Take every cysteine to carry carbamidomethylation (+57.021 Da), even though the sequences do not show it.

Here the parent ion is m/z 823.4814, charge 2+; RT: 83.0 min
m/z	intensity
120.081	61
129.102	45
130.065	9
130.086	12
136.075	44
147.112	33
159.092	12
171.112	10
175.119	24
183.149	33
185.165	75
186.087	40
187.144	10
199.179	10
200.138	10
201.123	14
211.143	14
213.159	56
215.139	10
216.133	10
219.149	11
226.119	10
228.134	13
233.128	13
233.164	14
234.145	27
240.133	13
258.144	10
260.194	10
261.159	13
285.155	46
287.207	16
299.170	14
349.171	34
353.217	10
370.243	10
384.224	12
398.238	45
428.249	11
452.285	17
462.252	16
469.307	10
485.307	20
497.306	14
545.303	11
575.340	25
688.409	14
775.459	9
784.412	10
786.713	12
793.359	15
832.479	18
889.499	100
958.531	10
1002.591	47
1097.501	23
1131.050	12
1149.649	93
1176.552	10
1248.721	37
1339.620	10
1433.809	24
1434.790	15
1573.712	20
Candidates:
1. LVGQVFLGGSILIDSK, 0.99
Elemental formula: C76H128N18O22; Calculated monoisotopic mass: 1644.9451 Da; Mass error: +1.9 ppm; Matched intensity: 68%; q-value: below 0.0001
Assigned peaks: 889.50 [y9], 1149.65 [y11], 185.17 [a2], 120.08 [imm F], 213.16 [b2], 1002.59 [y10], 285.16 [VGQ internal], 129.10 [y1-H2O], 398.24 [b4], 186.09 [GQ internal], 1248.72 [y12], 349.17 [y3], 147.11 [y1], 234.15 [y2], 575.34 [y5], 1433.81 [y14], 832.48 [y8], 462.25 [y4], 497.31 [b5], 201.12 [SI internal], 233.16 [FL-CO internal], 261.16 [FL internal], 240.13 [GSI-H2O internal], 228.13 [QV internal], 130.09 [y1-NH3], 384.22 [VGQV internal], 370.24 [a4], 958.53 [b10], 171.11 [LG internal], 200.14 [QV-CO internal], 216.13 [y2-H2O], 258.14 [GSI internal], 775.46 [y7]

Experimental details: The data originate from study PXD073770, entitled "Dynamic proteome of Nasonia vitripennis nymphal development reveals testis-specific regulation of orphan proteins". Biological source: Nasonia vitripennis. Digestion: trypsin. Source instrument: Q Exactive HF.